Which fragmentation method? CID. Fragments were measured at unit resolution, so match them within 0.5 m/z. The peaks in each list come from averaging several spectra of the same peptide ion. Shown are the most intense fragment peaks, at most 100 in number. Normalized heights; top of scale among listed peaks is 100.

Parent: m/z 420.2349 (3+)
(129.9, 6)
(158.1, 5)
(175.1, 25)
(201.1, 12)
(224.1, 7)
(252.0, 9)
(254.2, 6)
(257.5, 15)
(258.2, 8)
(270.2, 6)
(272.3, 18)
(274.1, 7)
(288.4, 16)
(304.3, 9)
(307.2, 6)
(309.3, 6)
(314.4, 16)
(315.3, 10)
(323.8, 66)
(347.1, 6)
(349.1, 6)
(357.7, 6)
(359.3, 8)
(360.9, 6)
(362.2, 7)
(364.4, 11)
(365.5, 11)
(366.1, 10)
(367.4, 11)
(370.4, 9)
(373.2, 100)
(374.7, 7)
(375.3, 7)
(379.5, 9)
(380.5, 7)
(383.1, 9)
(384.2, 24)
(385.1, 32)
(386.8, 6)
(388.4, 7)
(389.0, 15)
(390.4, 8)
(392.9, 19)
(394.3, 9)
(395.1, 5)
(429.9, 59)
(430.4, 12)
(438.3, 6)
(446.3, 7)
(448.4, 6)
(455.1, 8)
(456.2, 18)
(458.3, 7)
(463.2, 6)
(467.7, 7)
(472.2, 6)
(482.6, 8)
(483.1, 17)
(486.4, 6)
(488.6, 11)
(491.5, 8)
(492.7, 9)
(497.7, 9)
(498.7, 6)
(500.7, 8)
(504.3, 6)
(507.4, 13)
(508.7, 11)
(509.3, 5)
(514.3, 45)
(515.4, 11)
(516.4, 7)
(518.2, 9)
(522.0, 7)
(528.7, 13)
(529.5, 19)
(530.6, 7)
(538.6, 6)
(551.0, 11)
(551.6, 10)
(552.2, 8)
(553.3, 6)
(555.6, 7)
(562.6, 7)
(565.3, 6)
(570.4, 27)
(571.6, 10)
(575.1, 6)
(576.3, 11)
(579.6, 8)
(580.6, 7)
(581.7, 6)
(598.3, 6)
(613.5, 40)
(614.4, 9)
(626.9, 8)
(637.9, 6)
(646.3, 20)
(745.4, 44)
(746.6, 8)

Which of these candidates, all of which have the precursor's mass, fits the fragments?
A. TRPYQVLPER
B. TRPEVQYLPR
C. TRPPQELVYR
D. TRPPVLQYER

TRPYQVLPER, labeled A. b and y ions matched in the spectrum: 16 for A, 7 for B, 5 for C and 7 for D.

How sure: firm, 99%
Matched peaks: [(158.1, "y1-NH3"), (175.1, "y1"), (201.1, "y3(2+)"), (258.2, "b2"), (304.3, "y2"), (307.2, "y5(2+)"), (323.8, "b5(2+)"), (373.2, "b6(2+)"), (384.2, "y3-NH3"), (429.9, "b7(2+)"), (514.3, "y4"), (515.4, "y4 isotope"), (518.2, "b4"), (613.5, "y5"), (614.4, "y5 isotope"), (646.3, "b5"), (745.4, "b6"), (746.6, "b6 isotope")]